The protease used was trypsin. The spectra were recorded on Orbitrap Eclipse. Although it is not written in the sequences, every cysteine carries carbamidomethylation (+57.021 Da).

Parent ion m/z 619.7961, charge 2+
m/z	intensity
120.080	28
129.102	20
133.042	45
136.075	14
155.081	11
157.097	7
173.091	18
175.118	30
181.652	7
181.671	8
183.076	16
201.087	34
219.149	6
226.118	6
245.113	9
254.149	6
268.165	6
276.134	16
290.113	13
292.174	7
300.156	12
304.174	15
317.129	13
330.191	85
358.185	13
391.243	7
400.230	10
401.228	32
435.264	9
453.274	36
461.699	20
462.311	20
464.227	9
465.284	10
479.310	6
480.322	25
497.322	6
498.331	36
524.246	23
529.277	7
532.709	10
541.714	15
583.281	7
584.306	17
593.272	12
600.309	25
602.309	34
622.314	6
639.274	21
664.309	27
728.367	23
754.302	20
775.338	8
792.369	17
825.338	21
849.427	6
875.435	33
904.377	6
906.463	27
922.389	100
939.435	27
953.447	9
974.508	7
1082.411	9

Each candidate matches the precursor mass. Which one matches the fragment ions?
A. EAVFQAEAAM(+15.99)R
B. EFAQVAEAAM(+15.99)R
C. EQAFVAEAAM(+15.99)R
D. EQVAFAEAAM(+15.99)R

The answer is A.

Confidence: 99%
What each peak is: 175.118: y1, 464.227: y4, 593.272: y5, 664.309: y6, 792.369: y7, 939.435: y8, 201.087: b2, 300.156: b3, 400.230: y4-CH4SO, 529.277: y5-CH4SO, 600.309: y6-CH4SO, 728.367: y7-CH4SO, 775.338: y7-NH3, 875.435: y8-CH4SO, 974.508: y9-CH4SO, 183.076: b2-H2O, 173.091: a2, 120.080: Imm-F
Likely co-fragmented peptide: GVCPADDFSDR (2+), giving 157.097: b2, 317.129: b3, 524.246: y4, 639.274: y5, 754.302: y6, 825.338: y7, 922.389: y8